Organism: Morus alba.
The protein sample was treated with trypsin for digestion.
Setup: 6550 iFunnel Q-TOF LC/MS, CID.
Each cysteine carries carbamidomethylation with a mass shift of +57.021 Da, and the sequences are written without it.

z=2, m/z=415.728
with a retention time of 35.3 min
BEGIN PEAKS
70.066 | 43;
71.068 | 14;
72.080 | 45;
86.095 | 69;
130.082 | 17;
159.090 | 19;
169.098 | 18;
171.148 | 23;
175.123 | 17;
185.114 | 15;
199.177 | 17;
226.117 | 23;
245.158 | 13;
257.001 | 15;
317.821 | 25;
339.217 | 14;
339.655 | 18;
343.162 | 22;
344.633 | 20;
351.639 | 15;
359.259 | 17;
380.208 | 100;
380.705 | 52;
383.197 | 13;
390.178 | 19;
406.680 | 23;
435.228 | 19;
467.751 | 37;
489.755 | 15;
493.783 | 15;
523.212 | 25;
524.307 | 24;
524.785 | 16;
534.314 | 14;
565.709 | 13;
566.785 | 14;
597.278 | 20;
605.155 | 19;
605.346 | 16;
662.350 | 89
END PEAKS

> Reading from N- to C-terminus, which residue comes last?
K (lysine).

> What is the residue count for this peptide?
8 amino acid residues.

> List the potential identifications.
* APGMDVLK 85%
* none of these 15%

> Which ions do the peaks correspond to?
  359.259 y3
  662.350 y6
  380.208 y7^2+
  169.098 b2
  226.117 b3
  70.066 imm P
  72.080 imm V
  86.095 imm L/I

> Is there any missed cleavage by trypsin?
None were missed.

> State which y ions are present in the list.
y3, y6 and y7.